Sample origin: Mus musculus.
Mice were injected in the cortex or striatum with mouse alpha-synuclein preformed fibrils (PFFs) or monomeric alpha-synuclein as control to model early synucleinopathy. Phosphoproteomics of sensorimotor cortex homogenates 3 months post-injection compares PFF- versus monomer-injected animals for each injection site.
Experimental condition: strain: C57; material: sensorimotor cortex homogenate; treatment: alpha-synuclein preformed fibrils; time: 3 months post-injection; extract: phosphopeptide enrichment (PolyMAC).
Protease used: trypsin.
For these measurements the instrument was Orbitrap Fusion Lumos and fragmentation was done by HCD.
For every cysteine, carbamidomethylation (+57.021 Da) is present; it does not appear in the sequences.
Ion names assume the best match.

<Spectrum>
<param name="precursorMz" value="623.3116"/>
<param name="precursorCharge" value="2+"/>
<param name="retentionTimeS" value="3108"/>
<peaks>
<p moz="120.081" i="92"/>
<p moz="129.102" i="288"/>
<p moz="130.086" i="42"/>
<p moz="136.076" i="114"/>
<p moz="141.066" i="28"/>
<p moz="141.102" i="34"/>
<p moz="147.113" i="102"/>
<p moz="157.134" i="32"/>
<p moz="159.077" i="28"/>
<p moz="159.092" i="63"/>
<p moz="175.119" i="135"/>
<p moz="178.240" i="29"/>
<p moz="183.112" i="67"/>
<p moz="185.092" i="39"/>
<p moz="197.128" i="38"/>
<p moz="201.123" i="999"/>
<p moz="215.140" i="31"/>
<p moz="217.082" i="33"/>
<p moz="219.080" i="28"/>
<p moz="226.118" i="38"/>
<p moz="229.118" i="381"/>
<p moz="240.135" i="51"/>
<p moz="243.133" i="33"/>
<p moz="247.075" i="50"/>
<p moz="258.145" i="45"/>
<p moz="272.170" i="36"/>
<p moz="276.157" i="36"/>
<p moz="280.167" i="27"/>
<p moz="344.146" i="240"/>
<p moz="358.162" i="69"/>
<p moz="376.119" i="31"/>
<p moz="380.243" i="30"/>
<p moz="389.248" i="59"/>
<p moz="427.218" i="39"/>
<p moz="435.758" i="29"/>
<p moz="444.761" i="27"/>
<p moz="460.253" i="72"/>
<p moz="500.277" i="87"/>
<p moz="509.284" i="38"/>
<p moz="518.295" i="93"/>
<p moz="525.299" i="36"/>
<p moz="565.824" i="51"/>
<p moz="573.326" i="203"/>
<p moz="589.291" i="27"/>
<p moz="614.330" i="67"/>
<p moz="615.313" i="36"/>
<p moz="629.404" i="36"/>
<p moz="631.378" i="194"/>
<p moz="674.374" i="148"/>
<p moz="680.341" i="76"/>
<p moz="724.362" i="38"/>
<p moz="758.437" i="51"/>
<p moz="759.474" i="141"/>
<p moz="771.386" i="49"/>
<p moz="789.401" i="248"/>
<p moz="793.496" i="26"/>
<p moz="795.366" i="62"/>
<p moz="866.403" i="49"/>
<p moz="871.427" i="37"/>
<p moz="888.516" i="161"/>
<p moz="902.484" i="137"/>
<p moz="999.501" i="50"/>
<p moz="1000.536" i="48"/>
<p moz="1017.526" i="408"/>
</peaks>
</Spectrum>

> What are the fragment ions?
129.102 [y1-H2O+]; 130.086 [y1-NH3+]; 147.113 [y1+]; 185.092 [internal-PS]; 201.123 [a2+]; 215.140 [internal-IE-CO]; 217.082 [internal-DT]; 229.118 [b2+]; 243.133 [internal-IE]; 258.145 [y2-H2O+]; 276.157 [y2+]; 344.146 [b3+]; 427.218 [internal-LDTP]; 573.326 [y5+]; 674.374 [y6+]; 771.386 [y7-H2O+]; 789.401 [y7+]; 902.484 [y8+]; 999.501 [y9-H2O+]

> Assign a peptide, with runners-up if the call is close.
DLDLDTPSIEK
ID confidence: 90%
Likely co-fragmented peptide: DLEEKLETLR, 2+, precursor 623.34. Ions: 175.119 [y1+]; 358.162 [b3+]; 518.295 [y4+]; 631.378 [y5+]; 759.474 [y6+]; 888.516 [y7+]